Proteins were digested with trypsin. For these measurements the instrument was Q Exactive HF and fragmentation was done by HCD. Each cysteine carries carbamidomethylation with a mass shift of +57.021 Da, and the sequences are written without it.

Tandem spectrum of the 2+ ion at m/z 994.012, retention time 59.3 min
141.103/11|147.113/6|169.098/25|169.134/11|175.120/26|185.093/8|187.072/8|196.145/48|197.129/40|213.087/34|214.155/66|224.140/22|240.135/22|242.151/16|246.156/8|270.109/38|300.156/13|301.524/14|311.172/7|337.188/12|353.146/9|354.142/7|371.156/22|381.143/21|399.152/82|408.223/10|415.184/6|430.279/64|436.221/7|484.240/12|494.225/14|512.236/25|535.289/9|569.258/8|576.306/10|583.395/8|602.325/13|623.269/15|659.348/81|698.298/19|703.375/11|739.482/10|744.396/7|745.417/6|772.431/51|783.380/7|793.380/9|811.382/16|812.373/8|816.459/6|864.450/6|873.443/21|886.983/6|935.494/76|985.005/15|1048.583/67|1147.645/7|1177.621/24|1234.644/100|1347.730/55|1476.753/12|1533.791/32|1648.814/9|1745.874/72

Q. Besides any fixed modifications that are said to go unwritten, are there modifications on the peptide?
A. No, there is none to report.

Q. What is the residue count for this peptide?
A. 19 residues.

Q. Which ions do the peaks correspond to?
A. 175.120 -> y1+; 185.093 -> PD-CO internal; 187.072 -> GE internal; 213.087 -> PD internal; 214.155 -> a2+; 224.140 -> b2-H2O+; 242.151 -> b2+; 246.156 -> y2+; 270.109 -> PDG internal; 300.156 -> GEL internal; 399.152 -> PDGE internal; 415.184 -> DGEL internal; 430.279 -> y4+; 436.221 -> b4-H2O+; 494.225 -> b5-NH3+; 512.236 -> PDGEL internal; 569.258 -> PDGELG internal; 602.325 -> y6+; 623.269 -> b6-NH3+; 659.348 -> y7+; 772.431 -> y8+; 793.380 -> b8-NH3+; 873.443 -> y17++; 935.494 -> y9+; 985.005 -> parent-H2O++; 1048.583 -> y10+; 1177.621 -> y11+; 1234.644 -> y12+; 1347.730 -> y13+; 1533.791 -> y15+; 1648.814 -> y16+; 1745.874 -> y17+

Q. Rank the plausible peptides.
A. QLPDGELGELYIGGDALAR (99%)

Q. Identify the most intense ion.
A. m/z 1234.644 is identified as y12+, representing the last 12 residues (GELYIGGDALAR), charge 1+.

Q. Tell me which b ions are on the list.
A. b2.

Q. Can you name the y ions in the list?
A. y1, y2, y4, y6, y7, y8, y9, y10, y11, y12, y13, y15, y16 and y17.